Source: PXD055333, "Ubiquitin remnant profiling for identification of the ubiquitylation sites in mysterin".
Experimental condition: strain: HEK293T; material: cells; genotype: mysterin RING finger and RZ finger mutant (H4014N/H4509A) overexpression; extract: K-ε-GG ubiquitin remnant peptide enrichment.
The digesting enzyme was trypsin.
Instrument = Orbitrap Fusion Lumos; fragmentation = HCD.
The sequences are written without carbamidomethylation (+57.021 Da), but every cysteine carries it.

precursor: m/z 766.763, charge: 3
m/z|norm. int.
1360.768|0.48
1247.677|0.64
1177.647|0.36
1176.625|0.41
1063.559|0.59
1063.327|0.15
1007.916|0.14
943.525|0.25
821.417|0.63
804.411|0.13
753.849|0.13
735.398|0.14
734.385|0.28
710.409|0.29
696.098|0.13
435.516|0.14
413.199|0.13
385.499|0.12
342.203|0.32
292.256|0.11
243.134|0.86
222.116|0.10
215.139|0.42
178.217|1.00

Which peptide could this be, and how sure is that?
LEVAPISDIIAIK[GG]SPDTFVR - secure, 99%

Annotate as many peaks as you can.
* 215.139 = a2
* 243.134 = b2
* 342.203 = b3
* 710.409 = b7
* 734.385 = y6
* 821.417 = y7
* 943.525 = y16^2+
* 1063.559 = y8
* 1247.677 = y10
* 1360.768 = y11

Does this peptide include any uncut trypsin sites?
None present.

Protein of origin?
Electron transfer flavoprotein subunit alpha, mitochondrial (ETFA, P13804), residues 127 to 146.

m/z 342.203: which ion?
Ion: b3. m/z: 342.203. Corresponds to the first 3 residues (LEV), charge 1+.